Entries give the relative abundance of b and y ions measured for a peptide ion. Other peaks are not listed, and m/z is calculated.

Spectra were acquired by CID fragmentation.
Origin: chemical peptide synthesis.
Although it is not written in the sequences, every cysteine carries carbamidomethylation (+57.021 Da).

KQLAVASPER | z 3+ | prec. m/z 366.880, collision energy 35
129.0840 Th, 0.146 (b2 2+)
175.1190 Th, 0.169 (y1)
201.1108 Th, 0.844 (y3 2+)
221.1446 Th, 0.037 (b4 2+)
244.6268 Th, 0.430 (y4 2+)
257.1608 Th, 0.068 (b2)
270.6788 Th, 0.118 (b5 2+)
280.1454 Th, 0.347 (y5 2+)
304.1616 Th, 0.056 (y2)
306.1974 Th, 0.380 (b6 2+)
349.7134 Th, 1.000 (b7 2+)
370.2449 Th, 0.028 (b3)
398.2398 Th, 0.029 (b8 2+)
401.2143 Th, 0.696 (y3)
421.7402 Th, 0.063 (y8 2+)
441.2820 Th, 0.493 (b4)
462.7611 Th, 0.160 (b9 2+)
488.2463 Th, 0.430 (y4)
540.3504 Th, 0.395 (b5)
559.2834 Th, 0.230 (y5)
611.3875 Th, 0.192 (b6)
658.3519 Th, 0.010 (y6)
698.4196 Th, 0.056 (b7)
729.3890 Th, 0.002 (y7)

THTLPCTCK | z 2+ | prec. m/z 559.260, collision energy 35
227.1264 Th, 0.001 (b4 2+)
239.1139 Th, 0.135 (b2)
307.1435 Th, 0.005 (y2)
340.1616 Th, 0.038 (b3)
355.6682 Th, 0.001 (b6 2+)
406.1920 Th, 0.001 (b7 2+)
408.1911 Th, 0.006 (y3)
440.2068 Th, 0.001 (y7 2+)
453.2456 Th, 0.033 (b4)
508.7362 Th, 0.042 (y8 2+)
550.2984 Th, 1.000 (b5)
568.2218 Th, 0.004 (y4)
665.2745 Th, 0.164 (y5)
710.3290 Th, 0.003 (b6)
778.3586 Th, 0.086 (y6)
811.3767 Th, 0.005 (b7)
879.4063 Th, 0.285 (y7)
971.4073 Th, 0.007 (b8)

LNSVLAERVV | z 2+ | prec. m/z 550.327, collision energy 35
217.1547 Th, 0.087 (y2)
228.1343 Th, 0.165 (b2)
287.1714 Th, 0.007 (y5 2+)
315.1663 Th, 0.083 (b3)
343.7134 Th, 0.011 (y6 2+)
373.2558 Th, 0.182 (y3)
393.2476 Th, 0.005 (y7 2+)
414.2347 Th, 0.169 (b4)
436.7636 Th, 0.010 (y8 2+)
442.2534 Th, 0.480 (b8 2+)
491.7876 Th, 1.000 (b9 2+)
493.7851 Th, 0.018 (y9 2+)
502.2984 Th, 0.319 (y4)
527.3188 Th, 0.223 (b5)
573.3355 Th, 0.658 (y5)
598.3559 Th, 0.082 (b6)
686.4196 Th, 0.828 (y6)
727.3985 Th, 0.059 (b7)
785.4880 Th, 0.147 (y7)
872.5200 Th, 0.325 (y8)
883.4996 Th, 0.222 (b8)
982.5680 Th, 0.090 (b9)
986.5629 Th, 0.021 (y9)

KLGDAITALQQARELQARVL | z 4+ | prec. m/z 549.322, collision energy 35
229.6579 Th, 0.003 (y4 2+)
231.1703 Th, 0.008 (y2)
242.1863 Th, 0.021 (b2)
243.1396 Th, 0.009 (b5 2+)
293.6872 Th, 0.028 (y5 2+)
299.6816 Th, 0.021 (b6 2+)
328.8698 Th, 0.003 (y8 3+)
350.2054 Th, 0.056 (b7 2+)
350.2292 Th, 0.056 (y6 2+)
385.7240 Th, 0.064 (b8 2+)
387.2714 Th, 0.056 (y3)
395.2350 Th, 0.029 (y10 3+)
414.2347 Th, 0.047 (b4)
437.9212 Th, 0.143 (y11 3+)
442.2660 Th, 0.250 (b9 2+)
456.2649 Th, 0.081 (b13 3+)
458.3085 Th, 0.219 (y4)
475.6159 Th, 0.152 (y12 3+)
485.2718 Th, 0.086 (b5)
492.8011 Th, 0.135 (y8 2+)
499.2791 Th, 0.421 (b14 3+)
499.2950 Th, 0.421 (y13 3+)
506.2953 Th, 0.143 (b10 2+)
528.3196 Th, 0.698 (y9 2+)
532.9775 Th, 0.258 (y14 3+)
536.9738 Th, 0.241 (b15 3+)
570.3246 Th, 0.200 (b11 2+)
570.6722 Th, 0.200 (y15 3+)
579.6600 Th, 0.165 (b16 3+)
586.3671 Th, 0.434 (y5)
592.3489 Th, 0.624 (y10 2+)
594.3513 Th, 0.004 (y16 3+)
598.3559 Th, 0.143 (b6)
603.3390 Th, 0.143 (b17 3+)
605.8431 Th, 0.050 (b12 2+)
632.6935 Th, 0.004 (y17 3+)
651.7007 Th, 0.005 (y18 3+)
655.3727 Th, 0.092 (b18 3+)
656.3782 Th, 1.000 (y11 2+)
683.8937 Th, 0.052 (b13 2+)
688.3955 Th, 0.336 (b19 3+)
689.3954 Th, 0.085 (y19 3+)
699.4036 Th, 0.082 (b7)
699.4512 Th, 0.082 (y6)
712.9202 Th, 0.281 (y12 2+)
748.4150 Th, 0.949 (b14 2+)
748.4388 Th, 0.949 (y13 2+)
770.4407 Th, 0.205 (b8)
798.9626 Th, 0.175 (y14 2+)
804.9570 Th, 0.092 (b15 2+)
828.4938 Th, 0.015 (y7)
855.5047 Th, 0.011 (y15 2+)
868.9863 Th, 0.021 (b16 2+)
883.5247 Th, 0.068 (b9)
891.0233 Th, 0.001 (y16 2+)
948.5367 Th, 0.001 (y17 2+)
982.5554 Th, 0.001 (b18 2+)
984.5949 Th, 0.002 (y8)
1011.5833 Th, 0.017 (b10)